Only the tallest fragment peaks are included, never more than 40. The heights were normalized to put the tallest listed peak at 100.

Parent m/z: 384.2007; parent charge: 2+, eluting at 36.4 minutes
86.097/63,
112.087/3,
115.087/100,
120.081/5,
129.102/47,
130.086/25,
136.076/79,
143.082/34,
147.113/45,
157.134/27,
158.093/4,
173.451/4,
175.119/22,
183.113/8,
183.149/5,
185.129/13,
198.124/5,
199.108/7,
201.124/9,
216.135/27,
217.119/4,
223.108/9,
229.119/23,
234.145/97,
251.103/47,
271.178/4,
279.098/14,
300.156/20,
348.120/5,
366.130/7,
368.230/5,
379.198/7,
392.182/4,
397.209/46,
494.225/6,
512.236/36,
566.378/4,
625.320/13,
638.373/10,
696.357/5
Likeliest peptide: AALDYSK
Posterior probability: 0.99
Precursor error: +0.9 ppm
Intensity explained: 90%
Bond coverage: 6 of 6
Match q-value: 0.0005
From protein: cysteine synthase (cysK, D5RBE8)
Position in protein: 273-279
Residues whose order the peaks leave open: none
Fragment assignments:
147.113	y1 +K
234.145	y2 +S
397.209	y3 +Y
512.236	y4 +D
625.320	y5 +L
696.357	y6 +A
143.082	b2 +AA
129.102	y1-H2O
130.086	y1-NH3
216.135	y2-H2O
217.119	y2-NH3
379.198	y3-H2O
494.225	y4-H2O
115.087	a2
157.134	int. AL-CO
185.129	int. AL
201.124	int. LD-CO
223.108	int. YS-CO
229.119	int. LD
251.103	int. YS
279.098	int. DY
300.156	int. ALD
348.120	int. DYS-H2O
366.130	int. DYS
392.182	int. LDY
86.097	Imm-L/I
136.076	Imm-Y

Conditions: The sample analysed here came from Fusobacterium nucleatum subsp. nucleatum ATCC 23726. Sample details: strain: ATCC 23726; material: cells; genome: NZ_CP028109.1. Digestion of the proteins employed trypsin. The peptide ions were fragmented by HCD; the mass spectrometer was Orbitrap Fusion.